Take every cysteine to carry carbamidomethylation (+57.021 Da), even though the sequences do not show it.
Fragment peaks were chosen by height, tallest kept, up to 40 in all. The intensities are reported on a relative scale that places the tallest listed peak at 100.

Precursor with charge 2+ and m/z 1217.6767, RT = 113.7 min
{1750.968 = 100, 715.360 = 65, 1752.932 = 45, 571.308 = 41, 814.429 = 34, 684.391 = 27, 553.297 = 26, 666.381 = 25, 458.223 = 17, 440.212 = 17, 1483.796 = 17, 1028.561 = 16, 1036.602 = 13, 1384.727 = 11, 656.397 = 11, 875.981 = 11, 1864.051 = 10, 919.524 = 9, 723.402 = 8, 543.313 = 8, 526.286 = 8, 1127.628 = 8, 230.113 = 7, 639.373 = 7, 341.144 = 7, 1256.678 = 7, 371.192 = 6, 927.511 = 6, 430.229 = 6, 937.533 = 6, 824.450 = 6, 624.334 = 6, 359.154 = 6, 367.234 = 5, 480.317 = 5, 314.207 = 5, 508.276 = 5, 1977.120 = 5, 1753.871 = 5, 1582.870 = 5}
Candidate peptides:
  AGETVLLPAVVQEVTIVPEEGGVK (almost certain, 99%)
PTMs: none | Molecular formula: C109H184N26O36 | Calculated monoisotopic mass: 2433.3367 Da | Precursor mass error: +0.9 ppm | Cleavages seen: 13 of 23 | Observed mass: 2433.339 Da | Order not shown by the fragments: A1-T4, P8-A9, P18-K24
Labelled peaks: y_7 at 715.36 | y_8 at 814.43 | y_9 at 927.51 | y_10 at 1028.56 | y_11 at 1127.63 | y_12 at 1256.68 | y_13 at 1384.73 | y_14 at 1483.80 | y_15 at 1582.87 | y_17 at 1750.97 | y_17^2+ at 875.98 | y_18 at 1864.05 | y_19 at 1977.12 | b_4 at 359.15 | b_5 at 458.22 | b_6 at 571.31 | b_7 at 684.39 | b_4-H2O at 341.14 | b_5-H2O at 440.21 | b_6-H2O at 553.30 | b_7-H2O at 666.38 | a_3 at 230.11 | a_5 at 430.23 | a_6 at 543.31 | a_7 at 656.40 | internal-TVL at 314.21 | internal-PAVV at 367.23 | internal-PAVVQE at 624.33

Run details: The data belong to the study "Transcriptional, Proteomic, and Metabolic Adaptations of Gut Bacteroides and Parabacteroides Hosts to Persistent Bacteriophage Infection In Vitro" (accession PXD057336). Proteolytic enzyme: trypsin. Fragmentation: HCD; instrument: Orbitrap Exploris 480.